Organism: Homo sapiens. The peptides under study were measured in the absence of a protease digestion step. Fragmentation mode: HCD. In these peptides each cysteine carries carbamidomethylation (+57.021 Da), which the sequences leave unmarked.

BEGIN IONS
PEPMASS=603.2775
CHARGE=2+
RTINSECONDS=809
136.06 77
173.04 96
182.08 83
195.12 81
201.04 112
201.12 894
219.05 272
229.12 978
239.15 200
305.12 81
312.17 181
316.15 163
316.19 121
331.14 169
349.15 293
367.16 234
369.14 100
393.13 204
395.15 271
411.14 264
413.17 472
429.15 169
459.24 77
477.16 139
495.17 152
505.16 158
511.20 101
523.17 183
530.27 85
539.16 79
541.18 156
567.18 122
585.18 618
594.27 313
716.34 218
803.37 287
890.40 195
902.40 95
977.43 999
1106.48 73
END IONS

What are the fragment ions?
mz,ion
312.17,y3 +HVG
459.24,y4 +F
530.27,y5 +A
716.34,y7 +GE
803.37,y8 +S
890.40,y9 +S
977.43,y10 +S
1106.48,y11 +E
229.12,b2 +VE
316.15,b3 +S
201.12,a2
594.27,parent-H2O 2+

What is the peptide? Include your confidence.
{"VESSSGEAFHVG": "99%"}